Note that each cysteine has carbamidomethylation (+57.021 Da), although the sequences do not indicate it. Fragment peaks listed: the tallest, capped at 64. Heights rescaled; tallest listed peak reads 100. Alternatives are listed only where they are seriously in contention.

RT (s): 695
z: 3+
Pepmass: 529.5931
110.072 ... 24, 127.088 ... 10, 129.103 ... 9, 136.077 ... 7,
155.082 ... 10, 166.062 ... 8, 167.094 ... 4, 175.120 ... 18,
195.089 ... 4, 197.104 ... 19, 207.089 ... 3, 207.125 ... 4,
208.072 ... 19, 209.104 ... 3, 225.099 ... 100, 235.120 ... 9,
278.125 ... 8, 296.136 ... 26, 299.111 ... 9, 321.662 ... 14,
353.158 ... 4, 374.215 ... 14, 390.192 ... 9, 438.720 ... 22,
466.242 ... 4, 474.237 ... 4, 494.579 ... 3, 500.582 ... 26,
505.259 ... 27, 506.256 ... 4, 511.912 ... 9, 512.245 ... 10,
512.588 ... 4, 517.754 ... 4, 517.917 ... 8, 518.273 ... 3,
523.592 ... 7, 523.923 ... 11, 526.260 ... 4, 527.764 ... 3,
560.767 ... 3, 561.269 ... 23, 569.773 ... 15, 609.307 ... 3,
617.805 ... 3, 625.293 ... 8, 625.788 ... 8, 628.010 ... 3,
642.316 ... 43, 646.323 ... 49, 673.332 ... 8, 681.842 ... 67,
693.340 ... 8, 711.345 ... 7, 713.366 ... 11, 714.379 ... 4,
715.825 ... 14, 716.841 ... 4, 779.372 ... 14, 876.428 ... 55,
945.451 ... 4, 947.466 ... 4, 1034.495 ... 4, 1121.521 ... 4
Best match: SHAGLSSAPHHMAQR, probability 0.99
PTMs: none; Formula: C65H103N25O20S; Theoretical neutral mass: 1585.7532 Da; Mass error: +2.7 ppm; Bonds covered: 13 of 14; Source protein: Ankyrin repeat domain-containing protein 55 (ANKRD55, Q3KP44); Organism: Homo sapiens; Precursor neutral mass: 1585.757 Da; Order not shown by the fragments: A13-Q14
Fragment annotation: 225.099 -> b2, 681.842 -> y13++, 876.428 -> y7, 646.323 -> y12++, 642.316 -> y5, 505.259 -> y4, 296.136 -> b3, 500.582 -> y14+++, 110.072 -> H immonium, 561.269 -> y10++, 438.720 -> y7++, 197.104 -> a2, 175.120 -> y1, 321.662 -> y5++, 779.372 -> y6, 374.215 -> y3, 523.923 -> p-NH3+++, 235.120 -> internal PH, 390.192 -> y6++, 693.340 -> b8-H2O, 673.332 -> y13-NH3++, 278.125 -> b3-H2O, 625.293 -> y5-NH3, 711.345 -> b8, 523.592 -> p-H2O+++, 1034.495 -> y9, 466.242 -> b5, 353.158 -> b4, 474.237 -> y8++, 947.466 -> y8, 517.754 -> y9++, 207.125 -> internal PH-CO, 945.451 -> b10, 209.104 -> internal HA, 207.089 -> b2-H2O

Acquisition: The specimen is from Homo sapiens. Fragmentation type: HCD.